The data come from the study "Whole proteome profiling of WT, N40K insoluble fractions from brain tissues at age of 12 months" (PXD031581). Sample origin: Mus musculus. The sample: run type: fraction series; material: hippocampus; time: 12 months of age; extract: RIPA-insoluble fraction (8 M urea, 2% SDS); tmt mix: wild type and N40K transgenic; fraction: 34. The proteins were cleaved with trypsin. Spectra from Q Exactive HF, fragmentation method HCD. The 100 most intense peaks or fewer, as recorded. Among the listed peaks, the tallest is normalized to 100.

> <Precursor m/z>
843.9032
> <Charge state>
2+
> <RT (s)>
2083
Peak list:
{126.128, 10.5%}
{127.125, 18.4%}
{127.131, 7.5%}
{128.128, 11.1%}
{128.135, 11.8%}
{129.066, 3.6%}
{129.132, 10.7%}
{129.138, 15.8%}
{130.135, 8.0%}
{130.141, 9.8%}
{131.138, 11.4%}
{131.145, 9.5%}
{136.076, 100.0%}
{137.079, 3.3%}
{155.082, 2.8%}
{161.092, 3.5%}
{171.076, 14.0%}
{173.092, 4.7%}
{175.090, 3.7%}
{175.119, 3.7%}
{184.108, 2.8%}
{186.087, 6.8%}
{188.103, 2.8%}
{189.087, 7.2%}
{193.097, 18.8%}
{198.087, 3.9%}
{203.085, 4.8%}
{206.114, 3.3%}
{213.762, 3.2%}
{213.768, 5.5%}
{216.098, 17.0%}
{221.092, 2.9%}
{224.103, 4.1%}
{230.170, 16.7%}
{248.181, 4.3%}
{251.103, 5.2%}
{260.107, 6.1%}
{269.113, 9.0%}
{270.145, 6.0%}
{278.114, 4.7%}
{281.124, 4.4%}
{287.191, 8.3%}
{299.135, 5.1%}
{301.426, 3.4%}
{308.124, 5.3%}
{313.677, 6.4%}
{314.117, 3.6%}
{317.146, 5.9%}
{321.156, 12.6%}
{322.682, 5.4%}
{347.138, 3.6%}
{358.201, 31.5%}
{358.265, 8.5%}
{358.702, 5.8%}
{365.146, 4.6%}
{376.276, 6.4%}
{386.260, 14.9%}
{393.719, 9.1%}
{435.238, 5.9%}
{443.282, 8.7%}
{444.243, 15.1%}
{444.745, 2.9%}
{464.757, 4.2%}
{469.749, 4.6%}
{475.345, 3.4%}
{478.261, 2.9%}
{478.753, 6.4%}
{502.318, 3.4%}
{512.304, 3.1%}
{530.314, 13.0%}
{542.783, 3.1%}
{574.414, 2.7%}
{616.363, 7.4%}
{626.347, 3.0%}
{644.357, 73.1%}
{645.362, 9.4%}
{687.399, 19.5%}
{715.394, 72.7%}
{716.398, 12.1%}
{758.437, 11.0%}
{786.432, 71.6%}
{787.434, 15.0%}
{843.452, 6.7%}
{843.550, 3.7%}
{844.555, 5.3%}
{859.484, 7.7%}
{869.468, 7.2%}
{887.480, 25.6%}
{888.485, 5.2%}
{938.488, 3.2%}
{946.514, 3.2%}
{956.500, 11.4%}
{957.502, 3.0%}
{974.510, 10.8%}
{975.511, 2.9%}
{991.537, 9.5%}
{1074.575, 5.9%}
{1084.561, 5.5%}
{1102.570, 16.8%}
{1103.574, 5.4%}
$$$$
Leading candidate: (+229.16)-GVGSNAATSQMAGGYS - firm, 99%
PTMs: a TMT 6/10/11-plex tag on the N-terminus | Calculated monoisotopic mass: 1685.7882 Da | Precursor mass error: +2.2 ppm | Share of listed intensity explained: 81% | Cleavages seen: 11 of 15 | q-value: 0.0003 | Source protein: Plasmolipin (Pllp, Q9DCU2) | Protein's organism: Mus musculus | Measured neutral mass: 1685.792 Da | Order not fixed by the main ion series: M11-G14, Y15-S16
Assigned peaks:
imm(Y) 136.076
b5 644.357
b6 715.394
b7 786.432
b8 887.480
a6 687.399
int(GY-CO) 193.097
reporter ion 127.125
int(SQ) 216.098
b10 1102.570
cleaved tag 230.170
reporter ion 129.138
b7 isotope 787.434
b2 386.260
int(TS-H2O) 171.076
b4 530.314
b6 isotope 716.398
reporter ion 128.135
reporter ion 131.138
b9-H2O 956.500
reporter ion 128.128
a7 758.437
b9 974.510
reporter ion 129.132
reporter ion 126.128
reporter ion 130.141
reporter ion 131.145
b5 isotope 645.362
y2 269.113
b3 443.282
a2 358.265
b1 287.191
reporter ion 130.135
a8 859.484
reporter ion 127.131
a5 616.363
int(TS) 189.087
b8-H2O 869.468
int(NA) 186.087
int(QM) 260.107
a10 1074.575
int(TSQ) 317.146
b10-H2O 1084.561
b10 isotope 1103.574
y3-H2O 308.124
y2-H2O 251.103
b8 isotope 888.485
int(TSQ-H2O) 299.135
int(MA) 203.085
int(GGY) 278.114
int(AT) 173.092
y4-H2O 365.146
int(SQ-H2O) 198.087
int(MA-CO) 175.090
int(AG) 129.066
int(SQM) 347.138
int(TS-CO) 161.092
a4 502.318
imm(Y) isotope 137.079
a9 946.514
b4-H2O 512.304
b5-H2O 626.347
b9-H2O isotope 957.502
b9 isotope 975.511
int(GY) 221.092
int(SQ-CO) 188.103
int(AT-H2O) 155.082